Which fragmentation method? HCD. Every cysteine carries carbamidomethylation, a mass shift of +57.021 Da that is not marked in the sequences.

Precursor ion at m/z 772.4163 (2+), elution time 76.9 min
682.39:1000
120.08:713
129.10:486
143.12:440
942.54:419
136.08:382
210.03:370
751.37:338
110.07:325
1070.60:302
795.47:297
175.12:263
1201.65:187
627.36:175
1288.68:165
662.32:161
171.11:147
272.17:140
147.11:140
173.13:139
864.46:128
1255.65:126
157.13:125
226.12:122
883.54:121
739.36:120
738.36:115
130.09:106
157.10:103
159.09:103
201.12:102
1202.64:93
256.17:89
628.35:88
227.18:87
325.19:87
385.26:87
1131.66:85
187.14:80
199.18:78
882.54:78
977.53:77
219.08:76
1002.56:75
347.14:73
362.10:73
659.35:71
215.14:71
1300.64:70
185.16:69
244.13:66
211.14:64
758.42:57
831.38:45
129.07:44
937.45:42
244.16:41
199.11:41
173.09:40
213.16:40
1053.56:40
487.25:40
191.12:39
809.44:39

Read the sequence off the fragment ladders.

The 2+ precursor at m/z 772.4163 corresponds to a neutral mass of 1542.818 Da.

Starting from water plus a proton (19.018), the y series reads from the C-terminus:
y1 175.12: +156.10 = R
y2 272.17: +97.05 = P
y3 385.26: +113.09 = L/I
y 682.39: +297.13 = an unread stretch
y 795.47: +113.08 = L/I
y 942.54: +147.07 = F
y 1070.60: +128.06 = Q
y 1201.65: +131.05 = M
y 1288.68: +87.03 = S
Beyond the last y ion, up to the whole peptide (MH+): 255.15 = an unread stretch

The b series is read from the N-terminus and starts from a proton (1.007):
b 157.10: +156.09 = maybe R, or G + V; order not shown
b 256.17: +99.07 = V

Reading, N- to C-terminus: {156.09}VSMQFL{297.13}LPR (unresolved stretches are given as masses). Read L as L or I.

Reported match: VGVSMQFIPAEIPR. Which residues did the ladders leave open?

156.09: VG, 156.090 by calculation
297.13: PAE, 297.132 by calculation
Peptide mass: 1542.823 Da (calculated).

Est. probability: 99%
Assigned peaks:
m/z 120.08: imm. F
m/z 129.10: a2
m/z 157.10: b2
m/z 175.12: y1
m/z 211.14: internal IP
m/z 219.08: internal SM
m/z 226.12: internal GVS-H2O
m/z 244.13: internal GVS
m/z 256.17: b3
m/z 272.17: y2
m/z 325.19: b4-H2O
m/z 347.14: internal SMQ
m/z 385.26: y3
m/z 682.39: y6
m/z 795.47: y7
m/z 942.54: y8
m/z 1053.56: y9-NH3
m/z 1070.60: y9
m/z 1201.65: y10
m/z 1255.65: b12-NH3
m/z 1288.68: y11